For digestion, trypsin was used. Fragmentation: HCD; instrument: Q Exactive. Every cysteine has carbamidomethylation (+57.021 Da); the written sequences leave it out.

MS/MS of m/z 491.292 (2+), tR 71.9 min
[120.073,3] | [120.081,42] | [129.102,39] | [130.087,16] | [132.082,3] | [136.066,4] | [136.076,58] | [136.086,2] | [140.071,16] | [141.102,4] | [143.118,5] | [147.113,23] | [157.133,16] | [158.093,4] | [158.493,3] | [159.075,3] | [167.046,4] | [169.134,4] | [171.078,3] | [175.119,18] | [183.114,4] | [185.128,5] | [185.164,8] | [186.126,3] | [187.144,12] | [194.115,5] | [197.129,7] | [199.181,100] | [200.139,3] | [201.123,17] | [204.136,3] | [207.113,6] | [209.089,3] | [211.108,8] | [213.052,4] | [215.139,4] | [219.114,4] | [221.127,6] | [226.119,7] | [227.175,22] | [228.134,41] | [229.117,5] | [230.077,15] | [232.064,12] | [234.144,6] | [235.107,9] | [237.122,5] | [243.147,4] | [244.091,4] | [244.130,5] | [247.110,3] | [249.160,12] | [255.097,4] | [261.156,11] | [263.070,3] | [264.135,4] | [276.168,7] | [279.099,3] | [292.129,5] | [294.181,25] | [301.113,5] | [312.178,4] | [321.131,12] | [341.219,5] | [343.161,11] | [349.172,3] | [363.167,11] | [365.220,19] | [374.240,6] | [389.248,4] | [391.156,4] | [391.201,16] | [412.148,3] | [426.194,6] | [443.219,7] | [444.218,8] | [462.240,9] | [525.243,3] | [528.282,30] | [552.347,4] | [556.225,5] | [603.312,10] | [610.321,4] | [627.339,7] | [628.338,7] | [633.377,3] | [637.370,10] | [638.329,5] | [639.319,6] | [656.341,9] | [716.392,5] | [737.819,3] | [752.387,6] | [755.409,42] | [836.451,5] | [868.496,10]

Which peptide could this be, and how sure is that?
LIVQYAFK - 0.99

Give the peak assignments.
y1+ (147.113) | y2+ (294.181) | y3+ (365.220) | y4+ (528.282) | y5+ (656.341) | y6+ (755.409) | y7+ (868.496) | b2+ (227.175) | y1-H2O+ (129.102) | y1-NH3+ (130.087) | y5-NH3+ (639.319) | a2+ (199.181) | int VQ-CO (200.139) | int YA-CO (207.113) | int AF (219.114) | int VQ (228.134) | int YA (235.107) | int QY-CO (264.135) | int QY (292.129) | int IVQ (341.219) | int QYA (363.167) | int VQY (391.201) | imm F (120.081) | imm Y (136.076)

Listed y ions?
y1, y2, y3, y4, y5, y6 and y7.

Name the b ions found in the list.
b2.

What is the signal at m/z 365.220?
The peak at m/z 365.220 is assigned to y3+, which represents the last 3 residues (AFK), charge 1+.